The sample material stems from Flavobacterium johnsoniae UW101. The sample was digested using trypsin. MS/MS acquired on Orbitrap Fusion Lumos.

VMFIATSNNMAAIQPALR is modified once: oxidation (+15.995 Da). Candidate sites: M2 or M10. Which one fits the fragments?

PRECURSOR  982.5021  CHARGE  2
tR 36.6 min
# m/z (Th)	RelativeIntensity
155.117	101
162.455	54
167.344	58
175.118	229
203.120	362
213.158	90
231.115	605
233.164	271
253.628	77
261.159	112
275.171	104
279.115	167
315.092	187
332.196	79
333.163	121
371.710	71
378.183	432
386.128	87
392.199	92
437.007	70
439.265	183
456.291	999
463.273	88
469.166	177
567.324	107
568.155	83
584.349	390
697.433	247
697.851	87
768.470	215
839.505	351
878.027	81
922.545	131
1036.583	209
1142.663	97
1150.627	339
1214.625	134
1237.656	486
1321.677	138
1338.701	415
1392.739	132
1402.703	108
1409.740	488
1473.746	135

Assigned site M10: VMFIATSNNM(+15.99)AAIQPALR. Modification at M10 explains b2 at 231.115, b3 at 378.183 and y14 at 1473.746; modification at M2 does not.

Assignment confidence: 99%
Peak identities: y1 = 175.118; a2 = 203.120; b2 = 231.115; internal FI-CO = 233.164; internal FI = 261.159; internal MF = 279.115; internal FIA = 332.196; b3 = 378.183; internal MFI = 392.199; y4-NH3 = 439.265; y4 = 456.291; y5-NH3 = 567.324; y5 = 584.349; y6 = 697.433; y7 = 768.470; y8 = 839.505; y9-CH4SO = 922.545; y10-CH4SO = 1036.583; y11-CH4SO = 1150.627; y11 = 1214.625; y12-CH4SO = 1237.656; y13-CH4SO = 1338.701; y13 = 1402.703; y14-CH4SO = 1409.740; y14 = 1473.746